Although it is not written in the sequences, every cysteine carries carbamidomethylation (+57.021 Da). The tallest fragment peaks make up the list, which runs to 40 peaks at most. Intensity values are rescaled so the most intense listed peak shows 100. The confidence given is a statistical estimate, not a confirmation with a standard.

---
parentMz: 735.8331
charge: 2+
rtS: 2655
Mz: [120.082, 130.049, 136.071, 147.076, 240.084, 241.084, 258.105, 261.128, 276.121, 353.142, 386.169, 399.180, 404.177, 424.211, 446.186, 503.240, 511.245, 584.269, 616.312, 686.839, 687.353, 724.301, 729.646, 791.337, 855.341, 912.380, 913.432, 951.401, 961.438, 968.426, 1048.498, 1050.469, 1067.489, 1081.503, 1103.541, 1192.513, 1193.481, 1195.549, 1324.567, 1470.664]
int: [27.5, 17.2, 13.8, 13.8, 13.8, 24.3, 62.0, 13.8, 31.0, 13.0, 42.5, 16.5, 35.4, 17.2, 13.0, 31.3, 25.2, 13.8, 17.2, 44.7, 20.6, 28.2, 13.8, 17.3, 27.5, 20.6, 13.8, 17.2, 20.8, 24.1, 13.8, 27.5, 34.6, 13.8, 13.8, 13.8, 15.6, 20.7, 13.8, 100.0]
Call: LM[Oxidation]EYGNMLVQEQ (firm, 99%)
Mass error: -1.0 ppm
Explained intensity: 61%
Observed mass: 1469.652 Da
Peptide ends: one end was not made by the enzyme
Peak labels: 130.049 is y_1-NH3, 147.076 is y_1, 258.105 is y_2-H2O, 261.128 is b_2, 276.121 is y_2, 386.169 is y_3-H2O, 404.177 is y_3, 503.240 is y_4, 724.301 is b_6, 791.337 is b_7-CH4SO, 855.341 is b_7, 951.401 is b_8-NH3, 968.426 is b_8, 1050.469 is b_9-NH3, 1067.489 is b_9, 1081.503 is y_9, 1192.513 is y_10-H2O, 1195.549 is b_10, 1324.567 is b_11, 1470.664 is parent

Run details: Recorded for this sample: organism: Physcomitrella patens. Proteolytic enzyme: trypsin. Data acquired on TripleTOF 5600.